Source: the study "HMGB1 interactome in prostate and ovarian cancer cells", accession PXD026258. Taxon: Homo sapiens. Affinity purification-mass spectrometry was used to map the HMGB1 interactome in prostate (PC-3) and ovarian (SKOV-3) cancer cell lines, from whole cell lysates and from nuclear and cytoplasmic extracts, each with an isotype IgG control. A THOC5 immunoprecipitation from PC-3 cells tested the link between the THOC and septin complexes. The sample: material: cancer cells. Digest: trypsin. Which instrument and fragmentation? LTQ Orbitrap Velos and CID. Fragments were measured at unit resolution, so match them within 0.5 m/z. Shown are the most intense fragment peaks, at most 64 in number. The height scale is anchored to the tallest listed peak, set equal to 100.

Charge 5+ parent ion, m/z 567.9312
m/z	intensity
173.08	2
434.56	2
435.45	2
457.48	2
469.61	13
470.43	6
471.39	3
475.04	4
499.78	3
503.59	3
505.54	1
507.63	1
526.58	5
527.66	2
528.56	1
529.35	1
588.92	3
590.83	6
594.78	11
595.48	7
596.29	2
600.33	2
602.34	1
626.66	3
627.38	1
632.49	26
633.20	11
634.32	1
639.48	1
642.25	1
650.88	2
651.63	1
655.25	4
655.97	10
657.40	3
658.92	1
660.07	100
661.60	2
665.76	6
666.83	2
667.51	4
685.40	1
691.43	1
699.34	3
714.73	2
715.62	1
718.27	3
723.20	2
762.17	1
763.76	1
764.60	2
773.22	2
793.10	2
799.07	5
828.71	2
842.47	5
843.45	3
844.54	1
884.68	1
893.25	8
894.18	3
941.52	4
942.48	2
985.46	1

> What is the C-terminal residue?
Lysine (K)

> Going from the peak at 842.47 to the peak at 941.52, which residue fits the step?
The difference is 99.05, which corresponds to valine (V), residue mass 99.07.

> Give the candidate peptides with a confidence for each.
1. SILKLDGDVLMKDVQEIATVVVPKPK - 99%

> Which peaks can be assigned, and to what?
173.08 a2+, 469.61 y4+ or y9++, 526.58 y10++, 594.78 y16+++, 632.49 y17+++, 667.51 y6+, 764.60 b14++, 828.71 b15++, 842.47 b8+, 843.45 b8+ isotope, 893.25 b16++, 941.52 b9+, 942.48 b9+ isotope

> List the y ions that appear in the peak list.
y6, y10, y16 and y17.

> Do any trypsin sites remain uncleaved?
2, after K4 and K12.